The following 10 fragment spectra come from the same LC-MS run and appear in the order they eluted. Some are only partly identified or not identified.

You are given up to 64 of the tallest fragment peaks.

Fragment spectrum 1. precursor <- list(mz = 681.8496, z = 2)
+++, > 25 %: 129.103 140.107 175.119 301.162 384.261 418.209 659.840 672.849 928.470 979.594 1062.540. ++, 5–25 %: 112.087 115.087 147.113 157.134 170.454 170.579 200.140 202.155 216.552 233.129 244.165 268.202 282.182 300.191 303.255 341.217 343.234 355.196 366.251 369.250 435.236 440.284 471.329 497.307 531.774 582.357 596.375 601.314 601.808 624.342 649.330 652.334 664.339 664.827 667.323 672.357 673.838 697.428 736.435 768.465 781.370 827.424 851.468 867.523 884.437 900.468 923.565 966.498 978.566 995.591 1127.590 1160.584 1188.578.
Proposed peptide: GSRPK(prop)NMTPYR
Estimated confidence: high, 90%
Calculated mass: 1361.6874 Da
Bonds covered: 6 of 10
Assignments: 175.119 -> y1, 435.236 -> y3, 667.323 -> y5, 781.370 -> y6, 1062.540 -> y8, 531.774 -> y8 2+, 301.162 -> b3, 827.424 -> b7, 928.470 -> b8, 1188.578 -> b10, 418.209 -> y3-NH3, 601.314 -> y9-NH3 2+, 900.468 -> a8, 1160.584 -> a10, 672.849 -> parent-H2O 2+, 112.087 -> immonium R-NH3

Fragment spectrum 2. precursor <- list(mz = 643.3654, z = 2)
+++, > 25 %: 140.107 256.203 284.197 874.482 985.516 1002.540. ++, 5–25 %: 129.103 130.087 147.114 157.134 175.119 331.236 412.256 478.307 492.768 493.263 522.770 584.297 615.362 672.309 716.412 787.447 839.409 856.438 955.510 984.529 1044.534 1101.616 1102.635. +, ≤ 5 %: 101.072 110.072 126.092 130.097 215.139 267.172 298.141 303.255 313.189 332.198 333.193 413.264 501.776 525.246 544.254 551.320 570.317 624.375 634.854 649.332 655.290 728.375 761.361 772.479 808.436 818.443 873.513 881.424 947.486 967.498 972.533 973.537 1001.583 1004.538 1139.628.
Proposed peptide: K(prop)VQSATHFK(prop)K
Estimated confidence: high, 85%
Also possible: another sequence or form (very low, 15%)
Calculated mass: 1284.7190 Da
Bonds covered: 9 of 9
Assignments: 147.114 -> y1, 331.236 -> y2, 478.307 -> y3, 615.362 -> y4, 716.412 -> y5, 787.447 -> y6, 874.482 -> y7, 1002.540 -> y8, 501.776 -> y8 2+, 1101.616 -> y9, 284.197 -> b2, 412.256 -> b3, 808.436 -> b7, 955.510 -> b8, 1139.628 -> b9, 129.103 -> y1-H2O, 130.087 -> y1-NH3, 984.529 -> y8-H2O, 985.516 -> y8-NH3, 492.768 -> y8-H2O 2+, 493.263 -> y8-NH3 2+, 267.172 -> b2-NH3, 157.134 -> a1, 256.203 -> a2, 634.854 -> parent-NH3 2+, 332.198 -> FK(prop) internal, 101.072 -> immonium Q, 110.072 -> immonium H

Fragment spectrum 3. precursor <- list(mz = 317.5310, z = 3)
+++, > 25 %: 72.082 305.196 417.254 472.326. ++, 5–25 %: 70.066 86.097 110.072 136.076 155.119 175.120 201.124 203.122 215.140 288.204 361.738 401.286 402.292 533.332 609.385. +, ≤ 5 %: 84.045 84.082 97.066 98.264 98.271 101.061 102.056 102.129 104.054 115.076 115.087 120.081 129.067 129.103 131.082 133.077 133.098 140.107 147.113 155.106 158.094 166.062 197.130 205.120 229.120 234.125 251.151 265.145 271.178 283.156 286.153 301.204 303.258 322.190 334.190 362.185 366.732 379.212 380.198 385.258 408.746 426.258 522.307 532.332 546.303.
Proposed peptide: VEIHK(prop)LR
Estimated confidence: high, 90%
Calculated mass: 949.5709 Da
Bonds covered: 6 of 6
Assignments: 175.120 -> y1, 288.204 -> y2, 472.326 -> y3, 609.385 -> y4, 305.196 -> y4 2+, 361.738 -> y5 2+, 426.258 -> y6 2+, 229.120 -> b2, 158.094 -> y1-NH3, 271.178 -> y2-NH3, 417.254 -> y6-H2O 2+, 201.124 -> a2, 251.151 -> IH internal, 322.190 -> HK(prop) internal, 72.082 -> immonium V, 84.045 -> immonium E-H2O, 86.097 -> immonium L/I, 102.056 -> immonium E, 110.072 -> immonium H

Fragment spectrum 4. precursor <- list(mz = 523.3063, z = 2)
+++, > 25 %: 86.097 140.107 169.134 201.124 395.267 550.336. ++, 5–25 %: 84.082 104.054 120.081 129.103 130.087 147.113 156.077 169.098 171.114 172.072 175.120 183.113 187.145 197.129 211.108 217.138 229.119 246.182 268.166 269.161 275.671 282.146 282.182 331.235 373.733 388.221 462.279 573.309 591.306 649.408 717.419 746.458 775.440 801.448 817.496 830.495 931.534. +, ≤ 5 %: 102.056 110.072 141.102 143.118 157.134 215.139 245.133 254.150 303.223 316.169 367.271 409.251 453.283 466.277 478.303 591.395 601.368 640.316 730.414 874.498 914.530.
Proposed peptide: EVAPVPK(prop)IH
Estimated confidence: high, 90%
Calculated mass: 1044.5968 Da
Bonds covered: 7 of 8
Assignments: 156.077 -> y1, 269.161 -> y2, 453.283 -> y3, 550.336 -> y4, 275.671 -> y4 2+, 649.408 -> y5, 746.458 -> y6, 373.733 -> y6 2+, 817.496 -> y7, 409.251 -> y7 2+, 229.119 -> b2, 211.108 -> b2-H2O, 282.146 -> b3-H2O, 102.056 -> a1, 201.124 -> a2, 268.166 -> VAP internal, 395.267 -> PK(prop)I internal, 478.303 -> PVPK(prop) internal, 86.097 -> immonium L/I, 110.072 -> immonium H

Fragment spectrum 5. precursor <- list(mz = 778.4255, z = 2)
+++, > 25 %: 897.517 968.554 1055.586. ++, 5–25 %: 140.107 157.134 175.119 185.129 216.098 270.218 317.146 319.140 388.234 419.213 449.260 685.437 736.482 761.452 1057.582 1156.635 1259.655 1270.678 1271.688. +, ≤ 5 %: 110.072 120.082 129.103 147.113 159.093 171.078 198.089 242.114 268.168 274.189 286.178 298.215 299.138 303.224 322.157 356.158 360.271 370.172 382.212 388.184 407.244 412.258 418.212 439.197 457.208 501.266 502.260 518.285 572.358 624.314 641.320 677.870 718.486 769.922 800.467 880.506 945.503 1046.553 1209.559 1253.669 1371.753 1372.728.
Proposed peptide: LATNTSAPDLK(prop)NVR
Estimated confidence: high, 90%
Calculated mass: 1554.8366 Da
Bonds covered: 12 of 13
Assignments: 175.119 -> y1, 274.189 -> y2, 388.234 -> y3, 572.358 -> y4, 685.437 -> y5, 800.467 -> y6, 897.517 -> y7, 449.260 -> y7 2+, 968.554 -> y8, 1055.586 -> y9, 1156.635 -> y10, 1270.678 -> y11, 185.129 -> b2, 286.178 -> b3, 501.266 -> b5, 268.168 -> b3-H2O, 382.212 -> b4-H2O, 641.320 -> b7-H2O, 157.134 -> a2, 198.089 -> TN-H2O internal, 216.098 -> TN internal, 270.218 -> LK(prop)-CO internal, 298.215 -> LK(prop) internal, 299.138 -> TNT-H2O internal, 317.146 -> TNT internal, 388.184 -> ATNT internal, 412.258 -> LK(prop)N internal, 1271.688 -> y11 iso1

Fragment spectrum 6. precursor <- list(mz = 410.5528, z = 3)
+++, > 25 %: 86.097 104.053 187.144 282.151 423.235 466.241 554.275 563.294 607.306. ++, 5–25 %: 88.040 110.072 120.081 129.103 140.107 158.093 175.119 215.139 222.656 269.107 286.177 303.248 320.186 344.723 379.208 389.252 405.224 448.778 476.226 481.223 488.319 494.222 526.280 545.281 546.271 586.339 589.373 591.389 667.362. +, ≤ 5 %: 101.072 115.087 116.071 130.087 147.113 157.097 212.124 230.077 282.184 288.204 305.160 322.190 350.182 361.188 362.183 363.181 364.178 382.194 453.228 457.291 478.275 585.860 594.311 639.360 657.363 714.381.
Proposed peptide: TK(prop)HMLPSGFR
Estimated confidence: high, 90%
Calculated mass: 1228.6387 Da
Bonds covered: 8 of 9
Assignments: 175.119 -> y1, 322.190 -> y2, 379.208 -> y3, 466.241 -> y4, 563.294 -> y5, 282.151 -> y5 2+, 286.177 -> b2, 423.235 -> b3, 212.124 -> b3 2+, 554.275 -> b4, 667.362 -> b5, 158.093 -> y1-NH3, 305.160 -> y2-NH3, 362.183 -> y3-NH3, 545.281 -> y5-H2O, 546.271 -> y5-NH3, 405.224 -> b3-H2O, 526.280 -> a4, 639.360 -> a5, 269.107 -> HM internal, 382.194 -> HML internal, 453.228 -> K(prop)HM internal, 86.097 -> immonium L/I, 104.053 -> immonium M, 110.072 -> immonium H, 120.081 -> immonium F

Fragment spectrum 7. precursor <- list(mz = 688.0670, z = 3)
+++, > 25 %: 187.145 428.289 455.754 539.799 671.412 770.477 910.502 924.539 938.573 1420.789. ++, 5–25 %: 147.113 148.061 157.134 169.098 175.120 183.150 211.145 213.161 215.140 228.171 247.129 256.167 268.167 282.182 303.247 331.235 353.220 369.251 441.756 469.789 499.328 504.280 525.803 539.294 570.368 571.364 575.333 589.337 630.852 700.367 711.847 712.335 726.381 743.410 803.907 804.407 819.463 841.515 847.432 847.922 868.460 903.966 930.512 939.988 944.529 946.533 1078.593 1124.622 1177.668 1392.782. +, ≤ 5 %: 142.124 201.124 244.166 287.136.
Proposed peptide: TIPITREEK(prop)PAVTAAPK(prop)K
Estimated confidence: high, 85%
Also possible: another sequence or form (very low, 15%)
Calculated mass: 2061.1834 Da
Bonds covered: 11 of 17
Assignments: 147.113 -> y1, 331.235 -> y2, 428.289 -> y3, 499.328 -> y4, 570.368 -> y5, 671.412 -> y6, 770.477 -> y7, 841.515 -> y8, 938.573 -> y9, 469.789 -> y9 2+, 819.463 -> y14 2+, 924.539 -> y16 2+, 215.140 -> b2, 1124.622 -> b9, 187.145 -> a2, 169.098 -> PA internal, 183.150 -> IP-CO internal, 201.124 -> VT internal, 211.145 -> IP internal, 268.167 -> PAV internal, 282.182 -> K(prop)P internal, 353.220 -> K(prop)PA internal, 726.381 -> PITREE internal

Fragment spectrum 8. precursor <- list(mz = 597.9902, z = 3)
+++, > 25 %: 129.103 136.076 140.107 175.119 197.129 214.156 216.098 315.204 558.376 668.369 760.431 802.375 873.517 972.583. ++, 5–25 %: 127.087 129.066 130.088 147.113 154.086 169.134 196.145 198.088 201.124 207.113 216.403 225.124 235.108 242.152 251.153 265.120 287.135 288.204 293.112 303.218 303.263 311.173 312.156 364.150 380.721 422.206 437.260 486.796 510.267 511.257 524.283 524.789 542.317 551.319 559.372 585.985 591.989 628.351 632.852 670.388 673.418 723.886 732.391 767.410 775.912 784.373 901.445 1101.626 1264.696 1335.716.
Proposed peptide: QISQAYEVLSDAK(prop)KR
Estimated confidence: moderate, 80%
Also possible: another sequence or form (very low, 20%)
Assignments: 175.119 -> y1, 303.218 -> y2, 558.376 -> y4, 760.431 -> y6, 380.721 -> y6 2+, 873.517 -> y7, 437.260 -> y7 2+, 972.583 -> y8, 486.796 -> y8 2+, 1101.626 -> y9, 551.319 -> y9 2+, 1264.696 -> y10, 632.852 -> y10 2+, 1335.716 -> y11, 668.369 -> y11 2+, 732.391 -> y12 2+, 775.912 -> y13 2+, 242.152 -> b2, 542.317 -> y9-H2O 2+, 723.886 -> y12-NH3 2+, 767.410 -> y13-NH3 2+, 225.124 -> b2-NH3, 311.173 -> b3-H2O, 312.156 -> b3-NH3, 510.267 -> b5-H2O, 511.257 -> b5-NH3, 802.375 -> b7-H2O, 901.445 -> b8-H2O, 214.156 -> a2, 591.989 -> parent-H2O 3+, 198.088 -> SQ-H2O internal, 201.124 -> IS internal, 207.113 -> AY-CO internal, 216.098 -> SQ internal, 235.108 -> AY internal, 265.120 -> YE-CO internal, 287.135 -> SQA internal, 293.112 -> YE internal, 364.150 -> AYE internal, 136.076 -> immonium Y

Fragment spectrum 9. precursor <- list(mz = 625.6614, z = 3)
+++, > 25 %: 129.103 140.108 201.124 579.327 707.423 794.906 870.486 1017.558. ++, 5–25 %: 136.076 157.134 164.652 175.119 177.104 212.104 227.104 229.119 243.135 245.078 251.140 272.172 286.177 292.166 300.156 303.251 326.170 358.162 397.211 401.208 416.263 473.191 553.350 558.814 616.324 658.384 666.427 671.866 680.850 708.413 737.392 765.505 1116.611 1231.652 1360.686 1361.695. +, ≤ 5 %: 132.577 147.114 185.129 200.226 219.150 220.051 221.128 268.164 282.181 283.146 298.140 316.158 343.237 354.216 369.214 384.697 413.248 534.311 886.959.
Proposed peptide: TK(prop)DIEDVFYKYGAIR at M+1
Estimated confidence: high, 90%
Calculated mass: 1872.9622 Da
Bonds covered: 12 of 14
Assignments: 175.119 -> y1, 416.263 -> y4, 579.327 -> y5, 707.423 -> y6, 354.216 -> y6 2+, 870.486 -> y7, 1017.558 -> y8, 558.814 -> y9 2+, 1231.652 -> y10, 616.324 -> y10 2+, 1360.686 -> y11, 680.850 -> y11 2+, 737.392 -> y12 2+, 794.906 -> y13 2+, 886.959 -> y14 2+, 286.177 -> b2, 401.208 -> b3, 268.164 -> b2-H2O, 157.134 -> AI-CO internal, 185.129 -> AI internal, 201.124 -> DI-CO internal, 229.119 -> DI internal, 243.135 -> IE internal, 245.078 -> ED internal, 292.166 -> YK internal, 300.156 -> K(prop)D internal, 358.162 -> DIE internal, 473.191 -> DIED internal, 136.076 -> immonium Y, 1361.695 -> y11 iso1

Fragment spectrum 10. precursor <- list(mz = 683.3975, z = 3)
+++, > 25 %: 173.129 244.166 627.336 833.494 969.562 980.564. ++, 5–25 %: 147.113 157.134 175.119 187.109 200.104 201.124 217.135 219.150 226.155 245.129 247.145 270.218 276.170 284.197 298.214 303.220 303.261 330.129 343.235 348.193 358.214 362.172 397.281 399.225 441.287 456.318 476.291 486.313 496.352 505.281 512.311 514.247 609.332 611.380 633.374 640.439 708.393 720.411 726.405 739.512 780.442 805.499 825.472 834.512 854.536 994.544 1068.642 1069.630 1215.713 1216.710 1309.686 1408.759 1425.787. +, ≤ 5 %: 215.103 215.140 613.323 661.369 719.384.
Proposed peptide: SIFKPFIFVDDVK(prop)LVPK
Estimated confidence: high, 90%
Calculated mass: 2047.1758 Da
Bonds covered: 14 of 16
Assignments: 147.113 -> y1, 244.166 -> y2, 343.235 -> y3, 456.318 -> y4, 640.439 -> y5, 739.512 -> y6, 854.536 -> y7, 969.562 -> y8, 1068.642 -> y9, 1215.713 -> y10, 201.124 -> b2, 348.193 -> b3, 476.291 -> b4, 720.411 -> b6, 833.494 -> b7, 980.564 -> b8, 1309.686 -> b11, 1408.759 -> b12, 226.155 -> y2-H2O, 173.129 -> a2, 805.499 -> a7, 187.109 -> VD-CO internal, 215.103 -> VD internal, 217.135 -> PF-CO internal, 219.150 -> FV-CO internal, 245.129 -> PF internal, 247.145 -> FV internal, 270.218 -> K(prop)L-CO internal, 276.170 -> FK internal, 284.197 -> VK(prop) internal, 298.214 -> K(prop)L internal, 330.129 -> VDD internal, 358.214 -> PFI internal, 362.172 -> FVD internal, 397.281 -> VK(prop)L internal, 399.225 -> DVK(prop) internal, 496.352 -> VK(prop)LV internal, 505.281 -> PFIF internal, 512.311 -> DVK(prop)L internal, 1216.710 -> y10 iso1

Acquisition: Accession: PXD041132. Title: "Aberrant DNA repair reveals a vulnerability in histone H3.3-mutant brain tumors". In terms of species, the sample is from Homo sapiens. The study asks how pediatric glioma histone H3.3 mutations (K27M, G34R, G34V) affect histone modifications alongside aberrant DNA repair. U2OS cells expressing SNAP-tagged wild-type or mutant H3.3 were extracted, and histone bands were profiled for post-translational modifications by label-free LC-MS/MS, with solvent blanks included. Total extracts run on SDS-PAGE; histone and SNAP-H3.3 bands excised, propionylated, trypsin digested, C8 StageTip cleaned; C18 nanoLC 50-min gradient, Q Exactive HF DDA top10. Recorded for this sample: strain: U2OS; material: cells (histone gel bands from total extract). The peptides come from proteins digested with trypsin. Acquisition: HCD on Q Exactive HF.